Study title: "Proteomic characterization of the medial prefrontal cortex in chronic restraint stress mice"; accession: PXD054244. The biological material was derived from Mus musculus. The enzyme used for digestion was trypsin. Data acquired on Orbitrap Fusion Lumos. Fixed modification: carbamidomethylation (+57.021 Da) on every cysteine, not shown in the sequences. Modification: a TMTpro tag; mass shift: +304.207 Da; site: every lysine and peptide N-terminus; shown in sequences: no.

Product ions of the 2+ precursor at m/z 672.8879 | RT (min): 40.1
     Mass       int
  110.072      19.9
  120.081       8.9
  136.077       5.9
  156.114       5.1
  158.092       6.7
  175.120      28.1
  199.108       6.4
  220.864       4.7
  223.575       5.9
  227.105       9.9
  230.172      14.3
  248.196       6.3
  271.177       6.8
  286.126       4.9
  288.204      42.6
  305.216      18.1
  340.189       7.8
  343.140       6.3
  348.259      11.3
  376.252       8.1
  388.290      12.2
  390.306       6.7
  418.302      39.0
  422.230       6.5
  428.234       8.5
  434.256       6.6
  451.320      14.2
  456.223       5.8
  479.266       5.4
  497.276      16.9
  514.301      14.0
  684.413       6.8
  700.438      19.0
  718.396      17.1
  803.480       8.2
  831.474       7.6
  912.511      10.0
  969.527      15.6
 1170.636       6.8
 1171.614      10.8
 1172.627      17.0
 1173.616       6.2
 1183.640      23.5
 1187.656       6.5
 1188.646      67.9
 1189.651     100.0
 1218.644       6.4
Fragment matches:
y(1)-NH3 158.092
y(1) 175.120
y(2)-NH3 271.177
int GPM 286.126
y(2) 288.204
whole tag 305.216
int LPE 340.189
a(1) 348.259
b(1) 376.252
y(4)-NH3 497.276
y(4) 514.301
y(6) 684.413
b(5) 718.396
a(6) 803.480
b(6) 831.474
y(8) 912.511
y(9) 969.527
b(9) 1170.636
Shortlist:
- AGPMGLPEIR (99%)
Modifications: only the fixed ones
Monoisotopic mass: 1343.7556 Da
Precursor error: +4.2 ppm
Matched intensity: 34%
Cleavages seen: 7 of 9
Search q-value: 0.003
From protein: Phosphatase and actin regulator 1 (Phactr1, Q2M3X8)
Position in protein: 354-363